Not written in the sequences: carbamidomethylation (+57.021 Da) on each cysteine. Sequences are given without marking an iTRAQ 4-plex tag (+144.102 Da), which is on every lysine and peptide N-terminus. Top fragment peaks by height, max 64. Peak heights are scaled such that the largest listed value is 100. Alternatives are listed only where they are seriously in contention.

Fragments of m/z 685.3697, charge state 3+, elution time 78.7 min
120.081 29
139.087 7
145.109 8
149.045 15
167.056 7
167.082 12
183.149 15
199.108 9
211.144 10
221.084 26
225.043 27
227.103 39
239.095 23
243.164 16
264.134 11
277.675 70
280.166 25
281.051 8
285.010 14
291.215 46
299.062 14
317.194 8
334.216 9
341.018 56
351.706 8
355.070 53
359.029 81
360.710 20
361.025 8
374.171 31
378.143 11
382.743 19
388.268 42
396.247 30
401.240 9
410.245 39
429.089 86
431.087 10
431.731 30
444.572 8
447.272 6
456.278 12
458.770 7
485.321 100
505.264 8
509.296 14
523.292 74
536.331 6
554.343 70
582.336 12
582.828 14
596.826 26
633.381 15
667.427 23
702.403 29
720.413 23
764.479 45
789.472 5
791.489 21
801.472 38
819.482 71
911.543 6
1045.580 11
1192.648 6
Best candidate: SKESVPEFPLS(ph)PPK
Certainty: high, 99%
Calculated monoisotopic mass: 2053.0862 Da | Mass error: +0.5 ppm | Cleavages seen: 9 of 13 | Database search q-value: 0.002 | Protein: Stathmin (STMN1, P16949) | Taxon: Homo sapiens | Neutral mass: 2053.087 Da
Annotation:
m/z 120.081: imm. F
m/z 145.109: tag ion
m/z 183.149: internal-PL-CO
m/z 199.108: internal-PE-CO
m/z 211.144: internal-PL
m/z 227.103: internal-PE
m/z 243.164: y_3 2+
m/z 277.675: y_4-H3PO4 2+
m/z 291.215: y_1
m/z 317.194: b_3 2+
m/z 334.216: y_5-H3PO4 2+
m/z 351.706: b_4-H2O 2+
m/z 360.710: b_4 2+
m/z 374.171: internal-PEF
m/z 378.143: internal-PLS(ph)
m/z 382.743: y_6-H3PO4 2+
m/z 388.268: y_2
m/z 401.240: b_5-H2O 2+
m/z 410.245: b_5 2+
m/z 431.731: y_6 2+
m/z 456.278: y_7-H3PO4 2+
m/z 458.770: b_6 2+
m/z 485.321: y_3
m/z 505.264: y_7 2+
m/z 523.292: b_7 2+
m/z 554.343: y_4-H3PO4
m/z 596.826: b_8 2+
m/z 633.381: b_3
m/z 667.427: y_5-H3PO4
m/z 702.403: b_4-H2O
m/z 720.413: b_4
m/z 764.479: y_6-H3PO4
m/z 791.489: a_5
m/z 801.472: b_5-H2O
m/z 819.482: b_5
m/z 911.543: y_7-H3PO4
m/z 1045.580: b_7
m/z 1192.648: b_8

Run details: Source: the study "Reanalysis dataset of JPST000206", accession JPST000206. The sample was sourced from Homo sapiens. The sample: strain: HCT116; material: cells; extract: IMAC phosphopeptide enrichment; itraq mix: metastatic clone (116, 117) and non-metastatic parent clone (114, 115). The enzyme used for digestion was trypsin. Run on LTQ Orbitrap Velos.